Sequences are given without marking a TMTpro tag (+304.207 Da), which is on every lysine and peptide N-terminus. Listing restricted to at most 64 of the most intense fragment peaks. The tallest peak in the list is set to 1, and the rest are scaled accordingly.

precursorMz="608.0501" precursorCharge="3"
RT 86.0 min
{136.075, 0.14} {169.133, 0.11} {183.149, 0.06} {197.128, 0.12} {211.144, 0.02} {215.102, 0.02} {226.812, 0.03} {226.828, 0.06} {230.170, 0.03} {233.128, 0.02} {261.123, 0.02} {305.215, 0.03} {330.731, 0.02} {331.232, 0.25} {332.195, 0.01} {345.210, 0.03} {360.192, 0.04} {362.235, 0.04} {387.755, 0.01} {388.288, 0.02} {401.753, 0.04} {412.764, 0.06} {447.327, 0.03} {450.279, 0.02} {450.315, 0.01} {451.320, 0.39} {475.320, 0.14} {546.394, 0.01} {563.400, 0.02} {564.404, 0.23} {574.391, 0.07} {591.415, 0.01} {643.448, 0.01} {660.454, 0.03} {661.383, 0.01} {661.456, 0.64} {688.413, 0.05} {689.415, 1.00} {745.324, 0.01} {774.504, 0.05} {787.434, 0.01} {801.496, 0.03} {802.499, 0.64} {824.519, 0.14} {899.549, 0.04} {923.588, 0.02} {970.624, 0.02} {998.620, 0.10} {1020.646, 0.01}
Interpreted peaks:
y_1: 451.32
y_2: 564.40
y_3: 661.46
y_3(2+): 331.23
y_4: 824.52
y_4(2+): 412.76
y_5: 923.59
y_6: 1020.65
b_1: 362.24
b_2: 475.32
b_3: 574.39
b_4: 689.42
b_5: 802.50
b_6: 899.55
b_7: 998.62
y_3-H2O: 643.45
a_2: 447.33
a_3: 546.39
a_5: 774.50
a_7: 970.62
int. PV-CO: 169.13
int. IP-CO: 183.15
int. PV: 197.13
int. IP: 211.14
int. VD: 215.10
int. YP-CO: 233.13
int. YP: 261.12
int. PVY: 360.19
immonium Y: 136.08
intact tag: 305.22
Suggested sequence: GIVDIPVYPLK
Certainty: high, 99%
Molecular formula: C75[13C]14H146N14[15N]4O21
Calculated mass: 1821.1261 Da
Explained intensity: 91%
Cleavages seen: 10 of 10
Order not fixed by the main ion series: none

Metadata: The digesting enzyme was trypsin. Recorded on Orbitrap Fusion Lumos.